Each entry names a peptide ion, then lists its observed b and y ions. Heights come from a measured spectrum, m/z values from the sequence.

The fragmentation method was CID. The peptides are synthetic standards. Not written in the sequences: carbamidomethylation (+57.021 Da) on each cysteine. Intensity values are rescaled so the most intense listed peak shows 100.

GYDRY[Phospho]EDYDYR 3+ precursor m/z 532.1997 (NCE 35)
[169.595,2%] y(2)^2
[175.119,7%] y(1)
[221.092,12%] b(2)
[227.108,3%] y(3)^2
[246.614,2%] b(4)^2
[308.640,12%] y(4)^2
[336.119,5%] b(3)
[338.182,71%] y(2)
[366.153,4%] y(5)^2
[368.129,5%] b(5)^2
[430.675,18%] y(6)^2
[432.650,26%] b(6)^2
[453.209,53%] y(3)
[490.163,57%] b(7)^2
[492.220,10%] b(4)
[552.190,2%] y(7)^2
[571.695,17%] b(8)^2
[616.273,44%] y(4)
[629.208,48%] b(9)^2
[630.240,14%] y(8)^2
[687.754,100%] y(9)^2
[710.740,3%] b(10)^2
[731.299,41%] y(5)
[735.250,5%] b(5)
[769.285,4%] y(10)^2
[860.342,6%] y(6)
[864.292,8%] b(6)
[979.319,12%] b(7)

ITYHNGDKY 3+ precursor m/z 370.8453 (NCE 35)
[182.081,3%] y(1)
[215.139,10%] b(2)
[258.134,1%] b(4)^2
[310.176,1%] y(2)
[448.698,77%] y(7)^2
[465.227,6%] b(8)^2
[482.225,2%] y(4)
[499.222,100%] y(8)^2
[596.267,2%] y(5)

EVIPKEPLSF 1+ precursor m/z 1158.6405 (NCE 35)
[463.255,10%] y(4)
[567.350,2%] b(5)
[592.298,3%] y(5)
[696.393,24%] b(6)
[720.393,2%] y(6)
[817.445,100%] y(7)
[906.529,4%] b(8)
[930.529,14%] y(8)
[993.562,7%] b(9)
[1029.598,3%] y(9)

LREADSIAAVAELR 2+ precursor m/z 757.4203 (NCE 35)
[270.192,7%] b(2)
[288.203,18%] y(2)
[399.235,3%] b(3)
[470.272,3%] b(4)
[488.283,7%] y(4)
[513.783,7%] b(10)^2
[549.301,3%] b(11)^2
[558.306,2%] y(11)^2
[585.299,90%] b(5)
[587.351,51%] y(5)
[658.388,7%] y(6)
[670.364,2%] b(13)^2
[672.331,7%] b(6)
[700.878,8%] y(13)^2
[729.425,16%] y(7)
[842.509,5%] y(8)
[856.452,7%] b(8)
[927.489,75%] b(9)
[929.541,100%] y(9)
[1026.558,11%] b(10)
[1044.568,7%] y(10)
[1097.595,5%] b(11)
[1115.605,8%] y(11)
[1226.638,36%] b(12)
[1244.648,13%] y(12)
[1339.722,7%] b(13)

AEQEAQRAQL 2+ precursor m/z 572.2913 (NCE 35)
[201.087,3%] b(2)
[260.160,6%] y(2)
[329.146,5%] b(3)
[331.198,4%] y(3)
[407.196,7%] b(7)^2
[442.715,8%] b(8)^2
[458.188,6%] b(4)
[472.251,17%] y(8)^2
[487.299,15%] y(4)
[506.744,100%] b(9)^2
[529.225,8%] b(5)
[615.357,11%] y(5)
[657.284,8%] b(6)
[686.394,10%] y(6)
[813.385,14%] b(7)
[815.437,7%] y(7)
[884.422,22%] b(8)
[943.496,2%] y(8)
[1012.481,1%] b(9)

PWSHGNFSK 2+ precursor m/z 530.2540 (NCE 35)
[234.145,4%] y(2)
[254.619,4%] b(4)^2
[283.130,1%] b(5)^2
[284.139,43%] b(2)
[340.151,2%] b(6)^2
[345.172,6%] y(6)^2
[371.171,12%] b(3)
[381.213,6%] y(3)
[388.688,6%] y(7)^2
[413.685,3%] b(7)^2
[457.201,4%] b(8)^2
[481.728,35%] y(8)^2
[495.256,6%] y(4)
[508.230,17%] b(4)
[552.278,22%] y(5)
[565.252,4%] b(5)
[679.295,9%] b(6)
[689.337,45%] y(6)
[776.369,100%] y(7)
[826.363,7%] b(7)
[913.395,9%] b(8)
[962.448,9%] y(8)

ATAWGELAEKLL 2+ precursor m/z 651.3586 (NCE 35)
[245.186,14%] y(2)
[373.281,15%] y(3)
[430.208,6%] b(4)
[436.758,2%] y(8)^2
[487.230,4%] b(5)
[502.324,12%] y(4)
[529.269,100%] b(10)^2
[565.316,9%] y(10)^2
[573.361,26%] y(5)
[585.811,90%] b(11)^2
[616.273,26%] b(6)
[686.445,11%] y(6)
[729.357,18%] b(7)
[800.394,15%] b(8)
[815.487,6%] y(7)
[872.509,19%] y(8)
[929.436,59%] b(9)
[1057.531,96%] b(10)
[1058.588,48%] y(9)
[1129.625,4%] y(10)
[1170.615,20%] b(11)

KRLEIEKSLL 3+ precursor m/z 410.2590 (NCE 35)
[132.102,13%] y(1)
[245.186,3%] y(2)
[264.169,7%] b(4)^2
[320.711,13%] b(5)^2
[351.723,30%] y(6)^2
[385.232,10%] b(6)^2
[398.287,100%] b(3)
[449.279,10%] b(7)^2
[460.313,13%] y(4)
[472.787,10%] y(8)^2
[492.795,10%] b(8)^2
[527.330,17%] b(4)
[549.338,57%] b(9)^2
[550.837,17%] y(9)^2
[589.356,27%] y(5)
[702.440,7%] y(6)

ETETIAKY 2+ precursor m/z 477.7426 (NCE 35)
[182.081,37%] y(1)
[231.098,16%] b(2)
[310.176,36%] y(2)
[360.140,4%] b(3)
[362.697,2%] y(6)^2
[381.213,100%] y(3)
[387.206,9%] b(7)^2
[413.221,2%] y(7)^2
[461.188,7%] b(4)
[494.297,22%] y(4)
[574.272,6%] b(5)
[595.345,19%] y(5)
[645.309,8%] b(6)
[724.388,33%] y(6)
[773.404,18%] b(7)

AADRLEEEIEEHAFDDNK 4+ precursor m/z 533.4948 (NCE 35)
[261.156,5%] y(2)
[328.672,5%] b(6)^2
[393.193,4%] b(7)^2
[406.519,3%] y(10)^3
[414.210,1%] b(4)
[423.691,2%] y(7)^2
[449.533,1%] y(11)^3
[457.714,10%] b(8)^2
[474.888,1%] b(12)^3
[488.212,8%] y(8)^2
[491.210,1%] y(4)
[492.548,4%] y(12)^3
[498.567,1%] b(13)^3
[514.256,10%] b(9)^2
[527.294,6%] b(5)
[552.733,17%] y(9)^2
[578.778,2%] b(10)^2
[585.932,1%] b(15)^3
[609.275,24%] y(10)^2
[624.275,2%] b(16)^3
[625.290,4%] y(15)^3
[638.278,3%] y(5)
[643.299,2%] b(11)^2
[656.336,7%] b(6)
[662.289,1%] b(17)^3
[663.633,100%] y(16)^3
[673.797,18%] y(11)^2
[687.312,20%] y(17)^3
[709.315,1%] y(6)
[738.318,17%] y(12)^2
[747.347,2%] b(13)^2
[785.379,4%] b(7)
[802.839,2%] y(13)^2
[820.881,1%] b(14)^2
[914.421,5%] b(8)

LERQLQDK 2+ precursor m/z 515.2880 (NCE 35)
[147.113,3%] y(1)
[243.134,3%] b(2)
[262.140,35%] y(2)
[316.174,2%] y(5)^2
[320.692,6%] b(5)^2
[384.722,6%] b(6)^2
[390.198,15%] y(3)
[394.225,62%] y(6)^2
[399.235,13%] b(3)
[442.235,3%] b(7)^2
[458.746,13%] y(7)^2
[503.282,20%] y(4)
[527.294,10%] b(4)
[631.341,7%] y(5)
[640.378,41%] b(5)
[768.436,100%] b(6)
[787.442,10%] y(6)
[883.463,95%] b(7)

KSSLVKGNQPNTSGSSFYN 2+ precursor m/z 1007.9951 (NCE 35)
[296.124,1%] y(2)
[416.250,2%] b(4)
[443.193,2%] y(3)
[515.319,15%] b(5)
[530.225,1%] y(4)
[617.257,2%] y(5)
[643.414,19%] b(6)
[674.278,4%] y(6)
[699.870,2%] b(14)^2
[700.435,3%] b(7)
[743.386,6%] b(15)^2
[761.310,8%] y(7)
[786.902,5%] b(16)^2
[814.478,17%] b(8)
[856.916,1%] y(16)^2
[860.437,24%] b(17)^2
[862.358,5%] y(8)
[900.432,4%] y(17)^2
[941.968,59%] b(18)^2
[942.537,100%] b(9)
[943.948,24%] y(18)^2
[976.401,7%] y(9)
[1039.589,6%] b(10)
[1073.453,61%] y(10)
[1153.632,10%] b(11)
[1201.512,4%] y(11)
[1254.680,13%] b(12)
[1315.555,1%] y(12)
[1341.712,17%] b(13)
[1372.576,14%] y(13)
[1398.734,4%] b(14)
[1485.766,6%] b(15)
[1500.671,15%] y(14)
[1572.798,3%] b(16)
[1599.740,3%] y(15)
[1712.824,1%] y(16)
[1719.866,1%] b(17)
[1799.856,1%] y(17)
[1886.888,1%] y(18)